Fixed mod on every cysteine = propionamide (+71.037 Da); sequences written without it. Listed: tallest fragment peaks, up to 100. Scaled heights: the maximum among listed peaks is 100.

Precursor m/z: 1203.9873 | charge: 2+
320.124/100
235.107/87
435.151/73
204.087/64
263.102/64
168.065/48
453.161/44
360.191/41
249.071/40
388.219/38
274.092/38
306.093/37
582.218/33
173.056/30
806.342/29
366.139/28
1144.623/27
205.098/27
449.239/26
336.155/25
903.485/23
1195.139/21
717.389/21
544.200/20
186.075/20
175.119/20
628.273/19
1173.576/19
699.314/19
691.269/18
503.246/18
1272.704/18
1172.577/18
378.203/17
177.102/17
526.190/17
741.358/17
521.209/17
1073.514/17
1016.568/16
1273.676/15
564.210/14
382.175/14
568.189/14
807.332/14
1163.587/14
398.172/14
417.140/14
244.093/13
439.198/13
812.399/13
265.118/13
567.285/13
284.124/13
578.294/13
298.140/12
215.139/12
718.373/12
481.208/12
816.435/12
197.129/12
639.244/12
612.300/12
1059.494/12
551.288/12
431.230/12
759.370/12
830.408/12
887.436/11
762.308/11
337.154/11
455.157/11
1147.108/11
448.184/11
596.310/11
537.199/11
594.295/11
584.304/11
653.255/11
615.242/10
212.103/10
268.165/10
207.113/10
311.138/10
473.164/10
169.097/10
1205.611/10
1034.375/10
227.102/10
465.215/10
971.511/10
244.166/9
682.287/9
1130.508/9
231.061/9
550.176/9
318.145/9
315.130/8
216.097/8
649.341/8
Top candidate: LTYAYFAGGDAGDAFDGFDFGDD (confidence 0.99)
Formula: C110H139N23O39 | Theoretical neutral mass: 2405.9601 Da | Mass error: -0.0 ppm | Explained intensity: 34% | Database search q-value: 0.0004 | From protein: Fibrinogen gamma chain (FGG, P02679) | Location: 302-324 | Measured neutral mass: 2405.960 Da | Specificity: one end was not made by the enzyme | Residues whose order the peaks leave open: L1-T2, G9-A11, G12-A14, F15-F18
Fragment assignments:
  320.12 FDG internal
  435.15 y4-H2O
  453.16 y4
  360.19 b3-H2O
  249.07 y2
  306.09 y3
  449.24 b4
  336.16 TYA internal
  378.20 b3
  741.36 b6-H2O
  382.18 AYF internal
  568.19 y5
  398.17 YAY internal
  244.09 GDA internal
  439.20 YFAG internal
  812.40 b7-H2O
  215.14 b2
  197.13 b2-H2O
  612.30 b5
  431.23 b4-H2O
  759.37 b6
  830.41 b7
  887.44 b8
  594.30 b5-H2O
  584.30 a5
  1034.38 y9
  1130.51 b11
  231.06 y2-H2O
  550.18 y5-H2O
  318.15 TYA-H2O internal
  315.13 AGDA internal

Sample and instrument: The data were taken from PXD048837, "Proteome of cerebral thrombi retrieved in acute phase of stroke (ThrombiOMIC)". Taxon: Homo sapiens. Experimental condition: material: cerebral thrombus; clinical group: acute ischemic stroke with large vessel occlusion; treatment: mechanical thrombectomy; extract: gel portion 130-40 kDa, in-gel tryptic digest. Digestion enzyme: trypsin. Instrument and fragmentation method: Q Exactive, HCD.